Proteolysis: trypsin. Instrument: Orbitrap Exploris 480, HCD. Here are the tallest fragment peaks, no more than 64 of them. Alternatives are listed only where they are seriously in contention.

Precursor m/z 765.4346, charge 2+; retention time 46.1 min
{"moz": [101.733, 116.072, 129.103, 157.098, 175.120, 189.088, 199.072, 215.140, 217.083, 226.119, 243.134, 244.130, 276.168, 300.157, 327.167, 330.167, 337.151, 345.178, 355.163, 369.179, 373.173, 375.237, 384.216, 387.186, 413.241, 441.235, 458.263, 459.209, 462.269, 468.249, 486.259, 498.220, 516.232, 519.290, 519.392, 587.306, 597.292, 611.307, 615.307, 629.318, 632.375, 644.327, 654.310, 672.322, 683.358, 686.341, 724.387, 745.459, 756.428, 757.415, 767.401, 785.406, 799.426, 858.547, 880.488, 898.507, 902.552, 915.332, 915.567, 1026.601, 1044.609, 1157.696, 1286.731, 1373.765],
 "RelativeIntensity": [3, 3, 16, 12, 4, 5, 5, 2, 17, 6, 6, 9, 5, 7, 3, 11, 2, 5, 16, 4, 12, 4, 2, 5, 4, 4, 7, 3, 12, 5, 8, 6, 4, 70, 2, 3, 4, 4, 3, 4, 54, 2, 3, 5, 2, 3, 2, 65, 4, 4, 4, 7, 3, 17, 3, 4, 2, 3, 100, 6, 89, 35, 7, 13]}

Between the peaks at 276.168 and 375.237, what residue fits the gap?
A gap of 99.069 fits valine (V), residue mass 99.068.

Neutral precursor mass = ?
Applying (m/z − 1.00728) × 2 yields 1528.855 Da.

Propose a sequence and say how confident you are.
GVSELEGLLLGSVTR
Confidence: confident
Runners-up: nothing close

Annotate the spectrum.
129.103 = a(2)+; 157.098 = b(2)+; 175.120 = y(1)+; 189.088 = SE-CO internal; 199.072 = SE-H2O internal; 215.140 = EL-CO internal; 217.083 = SE internal; 226.119 = b(3)-H2O+; 243.134 = EL internal; 244.130 = b(3)+; 276.168 = y(2)+; 300.157 = LEG internal; 330.167 = SEL internal; 345.178 = a(4)+; 355.163 = b(4)-H2O+; 373.173 = b(4)+; 375.237 = y(3)+; 413.241 = LEGL internal; 458.263 = a(5)+; 459.209 = SELE internal; 462.269 = y(4)+; 468.249 = b(5)-H2O+; 486.259 = b(5)+; 519.290 = y(5)+; 587.306 = a(6)+; 597.292 = b(6)-H2O+; 615.307 = b(6)+; 632.375 = y(6)+; 644.327 = a(7)+; 654.310 = b(7)-H2O+; 672.322 = b(7)+; 745.459 = y(7)+; 756.428 = p-H2O++; 757.415 = a(8)+; 767.401 = b(8)-H2O+; 785.406 = b(8)+; 858.547 = y(8)+; 880.488 = b(9)-H2O+; 915.567 = y(9)+; 1026.601 = y(10)-H2O+; 1044.609 = y(10)+; 1157.696 = y(11)+; 1286.731 = y(12)+; 1373.765 = y(13)+

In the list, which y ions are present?
y1, y2, y3, y4, y5, y6, y7, y8, y9, y10, y11, y12 and y13.

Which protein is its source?
Universal stress protein family (DVU_0893, Q72DN6, Nitratidesulfovibrio vulgaris), residues 132 to 146.

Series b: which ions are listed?
b2, b3, b4, b5, b6, b7 and b8.